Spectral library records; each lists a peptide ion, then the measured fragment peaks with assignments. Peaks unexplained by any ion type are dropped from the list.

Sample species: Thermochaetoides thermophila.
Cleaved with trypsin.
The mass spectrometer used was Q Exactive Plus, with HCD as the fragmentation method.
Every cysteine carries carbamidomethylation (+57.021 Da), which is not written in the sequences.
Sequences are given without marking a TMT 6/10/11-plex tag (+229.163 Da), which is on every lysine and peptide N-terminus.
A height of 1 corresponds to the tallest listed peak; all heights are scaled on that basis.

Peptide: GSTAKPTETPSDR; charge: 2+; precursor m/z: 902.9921
- 1630.857 [0.42] "b12"
- 1331.738 [0.07] "b9"
- 1330.728 [0.05] "y10"
- 1230.708 [0.29] "b8"
- 894.482 [1.00] "precursor-NH3²⁺"
- 893.986 [0.59] "precursor-H2O²⁺"
- 815.934 [0.26] "b12²⁺"
- 666.375 [0.10] "b9²⁺"
- 665.861 [0.07] "y10²⁺"
- 615.858 [0.08] "b8²⁺"
- 575.276 [0.30] "y5"
- 546.307 [0.06] "b4"
- 474.229 [0.16] "y4"
- 374.222 [0.06] "b2"
- 230.169 [0.24] "tag ion"
- 175.118 [0.59] "y1"
How sure: 95%

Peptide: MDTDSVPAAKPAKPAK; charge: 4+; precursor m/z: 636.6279
- 1069.713 [0.19] "y6"
- 1046.504 [0.04] "b8"
- 878.412 [0.38] "b6"
- 860.404 [0.08] "b6-H2O"
- 850.417 [0.12] "a6"
- 833.552 [1.00] "y10²⁺"
- 785.026 [0.17] "y9²⁺"
- 779.343 [0.42] "b5"
- 761.333 [0.17] "b5-H2O"
- 749.505 [0.13] "y8²⁺"
- 737.902 [0.37] "b10²⁺"
- 728.436 [0.10] "y15³⁺"
- 713.992 [0.10] "y7²⁺"
- 692.311 [0.37] "b4"
- 690.094 [0.14] "y14³⁺"
- 667.385 [0.22] "b13³⁺"
- 632.629 [0.06] "precursor-NH3⁴⁺ isotope"
- 632.378 [0.06] "precursor-NH3⁴⁺"
- 618.070 [0.24] "y12³⁺"
- 597.392 [0.08] "internal-PAAK"
- 556.036 [0.88] "y10³⁺"
- 544.364 [0.31] "y3"
- 535.360 [0.51] "y6²⁺"
- 526.352 [0.05] "y3-H2O"
- 500.005 [0.07] "y8³⁺"
- 476.328 [0.04] "y7³⁺"
- 476.237 [0.15] "b2"
- 376.275 [0.14] "y1"
- 361.210 [0.06] "b1"
- 230.170 [0.38] "tag ion"
How sure: 99%